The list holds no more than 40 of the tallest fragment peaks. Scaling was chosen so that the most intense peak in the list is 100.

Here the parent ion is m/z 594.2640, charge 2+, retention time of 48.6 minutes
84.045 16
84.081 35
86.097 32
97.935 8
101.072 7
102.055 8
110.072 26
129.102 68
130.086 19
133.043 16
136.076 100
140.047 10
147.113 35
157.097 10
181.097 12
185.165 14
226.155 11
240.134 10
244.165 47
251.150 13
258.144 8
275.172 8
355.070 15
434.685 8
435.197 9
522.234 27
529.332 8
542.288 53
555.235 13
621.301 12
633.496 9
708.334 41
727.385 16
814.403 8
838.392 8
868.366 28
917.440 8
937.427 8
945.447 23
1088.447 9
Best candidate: VGYC[Carbamidomethyl]SVSC[Carbamidomethyl]QK
Estimated confidence: 0.99
Modifications: carbamidomethylation on C4 and carbamidomethylation on C8
Calculated mass: 1186.5111 Da
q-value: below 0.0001
Source protein: MYND-type domain-containing protein (NEMVEDRAFT_v1g196111, A7RER7)
Taxon: Nematostella vectensis
Stretches of unproven order: none
Fragment assignments: 84.045 is immonium Q-NH3, 84.081 is immonium K-NH3, 101.072 is immonium Q, 129.102 is a2, 130.086 is y1-NH3, 133.043 is immonium C(cam), 136.076 is immonium Y, 147.113 is y1, 157.097 is b2, 258.144 is y2-NH3, 275.172 is y2, 434.685 is y7++, 435.197 is y3, 522.234 is y4, 621.301 is y5, 708.334 is y6, 868.366 is y7, 1088.447 is y9

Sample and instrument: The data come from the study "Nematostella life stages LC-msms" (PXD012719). Biological source: Nematostella vectensis. enzyme=trypsin. Data were collected with HCD fragmentation on Q Exactive.